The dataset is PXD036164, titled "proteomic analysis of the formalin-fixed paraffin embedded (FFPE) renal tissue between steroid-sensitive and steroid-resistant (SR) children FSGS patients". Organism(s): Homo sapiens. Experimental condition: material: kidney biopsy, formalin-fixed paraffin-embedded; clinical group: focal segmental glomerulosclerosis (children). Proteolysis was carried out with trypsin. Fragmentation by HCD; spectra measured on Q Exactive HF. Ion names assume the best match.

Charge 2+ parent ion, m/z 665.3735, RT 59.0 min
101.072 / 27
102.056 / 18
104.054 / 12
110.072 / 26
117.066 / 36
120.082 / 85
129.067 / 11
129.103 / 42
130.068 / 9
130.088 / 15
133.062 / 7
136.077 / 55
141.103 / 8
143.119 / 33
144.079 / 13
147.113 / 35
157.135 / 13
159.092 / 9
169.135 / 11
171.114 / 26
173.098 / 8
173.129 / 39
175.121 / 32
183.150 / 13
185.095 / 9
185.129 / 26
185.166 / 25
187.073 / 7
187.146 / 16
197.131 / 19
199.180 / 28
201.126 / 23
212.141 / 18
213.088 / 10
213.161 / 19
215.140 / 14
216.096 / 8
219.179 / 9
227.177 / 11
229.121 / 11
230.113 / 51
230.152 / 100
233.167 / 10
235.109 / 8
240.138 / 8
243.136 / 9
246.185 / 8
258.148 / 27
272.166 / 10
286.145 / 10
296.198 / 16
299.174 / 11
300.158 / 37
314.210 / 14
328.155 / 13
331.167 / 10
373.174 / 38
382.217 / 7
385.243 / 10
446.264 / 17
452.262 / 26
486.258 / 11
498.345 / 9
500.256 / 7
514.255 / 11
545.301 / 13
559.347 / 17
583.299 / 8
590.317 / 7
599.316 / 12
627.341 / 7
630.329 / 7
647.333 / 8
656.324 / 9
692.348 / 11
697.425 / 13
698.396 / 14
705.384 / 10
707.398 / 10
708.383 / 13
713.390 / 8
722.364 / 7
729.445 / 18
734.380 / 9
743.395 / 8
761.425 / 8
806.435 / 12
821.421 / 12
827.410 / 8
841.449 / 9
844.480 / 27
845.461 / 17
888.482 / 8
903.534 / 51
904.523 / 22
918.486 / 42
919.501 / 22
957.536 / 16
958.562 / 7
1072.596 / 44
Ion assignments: y1 = 147.113; y2 = 246.185; y4 = 446.264; y5 = 559.347; y7 = 729.445; y8 = 844.480; y10 = 1072.596; b2 = 258.148; b3 = 373.174; b4 = 486.258; y1-H2O = 129.103; y1-NH3 = 130.088; b2-H2O = 240.138; a1 = 117.066; a2 = 230.152; internal AEV = 300.158; E immonium = 102.056
First choice: (+57.02)-SLDLDGIIAEVK
Confidence: 70%
Neutral mass: 1328.732 Da